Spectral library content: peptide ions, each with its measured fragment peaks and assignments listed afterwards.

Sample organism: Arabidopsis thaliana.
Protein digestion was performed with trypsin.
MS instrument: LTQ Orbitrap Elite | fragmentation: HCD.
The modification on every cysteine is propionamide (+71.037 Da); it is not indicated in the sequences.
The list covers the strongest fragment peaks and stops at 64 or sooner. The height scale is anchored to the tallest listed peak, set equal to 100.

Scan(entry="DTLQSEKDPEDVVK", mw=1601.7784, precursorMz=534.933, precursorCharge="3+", peaks={101.072: (21, "imm Q"), 102.056: (15, "imm E"), 104.053: 47, 110.072: 11, 120.081: 21, 129.103: (74, "y1-H2O"), 130.087: (23, "y1-NH3"), 131.119: 20, 136.077: 13, 144.066: 66, 147.113: (61, "y1"), 157.134: 24, 171.078: 16, 173.130: (20, "y3(2+)"), 175.120: 13, 185.130: 18, 187.145: 24, 189.072: 23, 189.089: (100, "a2"), 197.129: 10, 199.071: (23, "b2-H2O"), 216.100: (12, "internal QS"), 217.082: (53, "b2"), 242.150: (22, "internal LQ"), 246.183: (27, "y2"), 272.110: 11, 290.119: 19, 312.157: (22, "b3-H2O"), 342.132: (15, "internal DPE"), 343.694: (17, "y6(2+)"), 345.254: (14, "y3"), 351.205: 15, 441.203: (14, "b4-NH3"), 465.255: (20, "y8(2+)"), 503.176: 11, 525.764: 12, 556.227: 10, 566.304: 11, 570.713: 12, 571.245: 17, 573.290: (28, "y10(2+)"), 588.723: 11, 628.307: (33, "y11-H2O(2+)"), 628.804: (63, "y11-NH3(2+)"), 637.317: (35, "y11(2+)"), 637.828: 11, 676.354: 12, 680.338: 48, 686.373: (76, "y6"), 693.858: (41, "y12(2+)"), 694.371: 11, 701.365: 12, 779.415: 18, 801.414: (26, "y7"), 865.505: 13, 880.472: 11, 884.484: 31, 900.413: 13, 919.471: 10, 929.508: (13, "y8"), 937.479: 38, 955.521: 26, 1011.455: 12, 1145.568: (26, "y10")})
P(correct): 0.99

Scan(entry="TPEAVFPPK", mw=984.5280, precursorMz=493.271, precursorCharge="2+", peaks={101.072: 4, 102.055: (7, "imm E"), 110.071: 8, 120.081: (28, "imm F"), 129.103: (12, "y1-H2O"), 136.076: 8, 147.113: (10, "y1"), 153.103: 4, 155.083: 4, 159.093: 5, 171.113: (26, "a2"), 175.120: 6, 181.099: (4, "b2-H2O"), 185.166: 7, 187.072: 5, 199.108: (32, "b2"), 201.125: 4, 207.114: 4, 216.100: 5, 226.157: (5, "y2-H2O"), 227.103: (20, "internal PE"), 234.148: 4, 244.166: (33, "y2"), 245.130: (4, "internal FP"), 298.139: (17, "internal PEA"), 300.155: (8, "a3"), 315.204: 7, 323.210: (5, "y3-H2O"), 328.154: (6, "b3"), 341.219: (100, "y3"), 369.217: 5, 381.180: (4, "b4-H2O"), 397.211: (11, "internal PEAV"), 399.188: (14, "b4"), 404.229: 4, 416.264: 4, 433.751: 4, 442.748: (65, "y8(2+)"), 446.753: 8, 470.265: (4, "a5"), 488.288: (20, "y4"), 498.258: (13, "b5"), 516.283: 6, 529.748: 4, 544.279: (13, "internal PEAVF"), 572.347: 4, 587.360: (5, "y5"), 606.308: 4, 627.320: (4, "b6-H2O"), 641.338: 4, 645.325: (11, "b6"), 658.393: (27, "y6"), 659.407: 5, 685.438: 3, 693.346: 5, 749.392: 4, 769.435: 5, 771.411: 6, 772.416: 6, 787.437: (35, "y7"), 836.431: 4, 884.490: (11, "y8"), 885.509: 5, 892.504: 9})
P(correct): 0.99

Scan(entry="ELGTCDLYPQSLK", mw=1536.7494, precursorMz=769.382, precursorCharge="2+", peaks={102.055: (4, "a1"), 104.017: 4, 129.102: (4, "y1-H2O"), 130.033: 3, 130.087: (4, "y1-NH3"), 131.082: (8, "internal GT-CO"), 136.077: (4, "imm Y"), 141.067: (3, "internal GT-H2O"), 147.059: 18, 147.113: (6, "y1"), 159.077: (5, "internal GT"), 197.129: 13, 215.140: (52, "a2"), 225.124: (14, "b2-H2O"), 226.119: (7, "internal PQ"), 243.134: (10, "b2"), 248.109: 4, 254.151: 3, 260.200: (4, "y2"), 282.146: (4, "b3-H2O"), 290.081: (13, "internal CD"), 300.156: (6, "b3"), 313.152: (9, "internal PQS"), 315.113: 4, 337.188: 5, 343.127: 3, 347.229: (13, "y3"), 355.199: 4, 365.182: 5, 383.193: (13, "b4-H2O"), 391.128: (6, "internal TCD"), 401.206: (4, "b4"), 403.166: (7, "internal CDL"), 408.224: 4, 426.238: (5, "internal PQSL"), 430.142: 2, 448.152: (7, "internal GTCD"), 458.263: (2, "y4-NH3"), 475.290: (4, "y4"), 476.221: 2, 537.310: 3, 543.230: 3, 554.327: (4, "y5-H2O"), 561.240: 3, 566.233: (3, "internal CDLY"), 567.250: 3, 569.290: (3, "y9(2+)"), 572.341: (100, "y5"), 589.301: 3, 639.322: 3, 654.254: 4, 672.265: (5, "b6-H2O"), 706.297: 3, 724.307: 3, 735.405: (34, "y6"), 848.490: (17, "y7"), 963.517: (26, "y8"), 964.536: 3, 1017.519: 4, 1137.562: (25, "y9"), 1138.585: 3, 1238.611: (7, "y10"), 1277.648: 3, 1295.632: (22, "y11")})
P(correct): 0.99